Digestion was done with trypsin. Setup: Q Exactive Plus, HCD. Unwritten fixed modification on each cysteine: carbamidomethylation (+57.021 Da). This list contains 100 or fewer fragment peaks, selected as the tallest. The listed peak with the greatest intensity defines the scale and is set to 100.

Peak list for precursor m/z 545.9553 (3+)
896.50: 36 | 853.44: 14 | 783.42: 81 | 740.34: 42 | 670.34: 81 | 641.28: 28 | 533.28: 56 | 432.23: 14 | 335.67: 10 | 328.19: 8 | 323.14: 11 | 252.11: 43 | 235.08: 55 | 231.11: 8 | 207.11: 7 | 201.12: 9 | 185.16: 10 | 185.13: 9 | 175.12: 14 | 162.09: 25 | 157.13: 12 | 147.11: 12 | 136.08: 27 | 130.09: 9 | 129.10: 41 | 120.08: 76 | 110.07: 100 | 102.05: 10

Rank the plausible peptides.
NHAGFNVLLHTAWR - 99%

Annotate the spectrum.
110.07: immonium H | 120.08: immonium F | 175.12: y_1 | 235.08: b_2-NH3 | 252.11: b_2 | 323.14: b_3 | 335.67: y_5²⁺ | 432.23: y_3 | 533.28: y_4 | 641.28: b_6 | 670.34: y_5 | 740.34: b_7 | 783.42: y_6 | 853.44: b_8 | 896.50: y_7

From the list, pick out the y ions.
y1, y3, y4, y5, y6 and y7.

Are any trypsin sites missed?
Missed cleavages: none.

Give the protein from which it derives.
Peptidoglycan binding protein CsiV (VC_1887, Q9KQW1), residues 99 to 112.